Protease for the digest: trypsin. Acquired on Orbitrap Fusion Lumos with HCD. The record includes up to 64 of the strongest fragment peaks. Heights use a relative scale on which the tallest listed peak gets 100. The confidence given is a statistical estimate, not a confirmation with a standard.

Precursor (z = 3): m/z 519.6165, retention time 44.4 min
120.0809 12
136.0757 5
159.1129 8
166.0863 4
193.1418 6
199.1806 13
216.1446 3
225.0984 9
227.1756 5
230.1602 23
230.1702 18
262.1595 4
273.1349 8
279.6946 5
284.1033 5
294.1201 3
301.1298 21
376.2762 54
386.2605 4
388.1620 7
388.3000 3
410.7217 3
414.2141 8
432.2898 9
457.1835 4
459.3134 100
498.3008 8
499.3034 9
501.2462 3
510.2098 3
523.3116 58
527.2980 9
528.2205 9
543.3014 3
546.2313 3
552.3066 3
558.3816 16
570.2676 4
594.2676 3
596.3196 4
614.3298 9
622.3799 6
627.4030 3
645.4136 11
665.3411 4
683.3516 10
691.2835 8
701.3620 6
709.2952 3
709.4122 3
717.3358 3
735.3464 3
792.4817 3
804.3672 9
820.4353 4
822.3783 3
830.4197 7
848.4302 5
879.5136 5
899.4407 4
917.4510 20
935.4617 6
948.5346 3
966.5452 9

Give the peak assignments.
376.2762 = y_1 +K(+229.16) | 523.3116 = y_2 +M(+15.99) | 262.1595 = y_2²⁺ | 622.3799 = y_3 +V | 709.4122 = y_4 +S | 227.1756 = b_2 +IL | 527.2980 = b_4 +YH | 614.3298 = b_5 +S | 701.3620 = b_6 +S | 848.4302 = b_7 +F | 935.4617 = b_8 +S | 459.3134 = y_2-CH4SO | 230.1602 = y_2-CH4SO²⁺ | 558.3816 = y_3-CH4SO | 645.4136 = y_4-CH4SO | 792.4817 = y_5-CH4SO | 879.5136 = y_6-CH4SO | 966.5452 = y_7-CH4SO | 596.3196 = b_5-H2O | 683.3516 = b_6-H2O | 830.4197 = b_7-H2O | 917.4510 = b_8-H2O | 199.1806 = a_2 | 499.3034 = a_4 | 820.4353 = a_7 | 388.1620 = internal YHS | 414.2141 = internal LYH | 501.2462 = internal LYHS | 120.0809 = imm. F | 136.0757 = imm. Y | 230.1702 = cleaved tag

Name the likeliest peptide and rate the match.
ILYHSSFSVM(+15.99)K(+229.16)
Estimated confidence: 99%
Other contenders: nothing close

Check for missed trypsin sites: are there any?
None.

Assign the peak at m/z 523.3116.
Ion y_2 is the peak at m/z 523.3116: the last 2 residues (MK), charge 1+.

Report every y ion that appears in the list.
y1, y2, y3 and y4.

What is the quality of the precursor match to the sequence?
Error in ppm: +0.3 (calculated m/z 519.6163).